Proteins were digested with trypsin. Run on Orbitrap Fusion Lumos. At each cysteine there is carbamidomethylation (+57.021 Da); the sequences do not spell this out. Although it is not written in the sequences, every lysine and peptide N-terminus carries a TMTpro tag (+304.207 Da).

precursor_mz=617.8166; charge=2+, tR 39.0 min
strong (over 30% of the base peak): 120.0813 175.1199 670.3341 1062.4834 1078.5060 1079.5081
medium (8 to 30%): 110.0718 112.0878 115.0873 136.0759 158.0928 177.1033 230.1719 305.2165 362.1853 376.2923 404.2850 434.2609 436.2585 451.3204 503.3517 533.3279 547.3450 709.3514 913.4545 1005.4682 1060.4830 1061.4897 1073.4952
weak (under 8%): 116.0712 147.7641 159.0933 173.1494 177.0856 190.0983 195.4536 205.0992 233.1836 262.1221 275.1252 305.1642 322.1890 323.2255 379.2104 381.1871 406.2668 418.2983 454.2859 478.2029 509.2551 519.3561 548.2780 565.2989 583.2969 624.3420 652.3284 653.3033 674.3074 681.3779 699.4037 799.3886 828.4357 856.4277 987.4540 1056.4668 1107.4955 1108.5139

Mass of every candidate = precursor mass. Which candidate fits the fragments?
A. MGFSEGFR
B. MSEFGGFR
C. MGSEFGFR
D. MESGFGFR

D, that is, MESGFGFR. Tally of matched b and y ions: 7 for A, 9 for B, 8 for C and 12 for D.

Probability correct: 0.99
Matched peaks:
imm R-NH3 112.0878
imm F 120.0813
y1-NH3 158.0928
y1 175.1199
internal-GFG 262.1221
y2-NH3 305.1642
cleaved tag 305.2165
y2 322.1890
y3-NH3 362.1853
y3 379.2104
b1 436.2585
y4-NH3 509.2551
b2 565.2989
y5 583.2969
a3 624.3420
b3 652.3284
y6-NH3 653.3033
y6 670.3341
b4 709.3514
y7 799.3886
b5 856.4277
b6 913.4545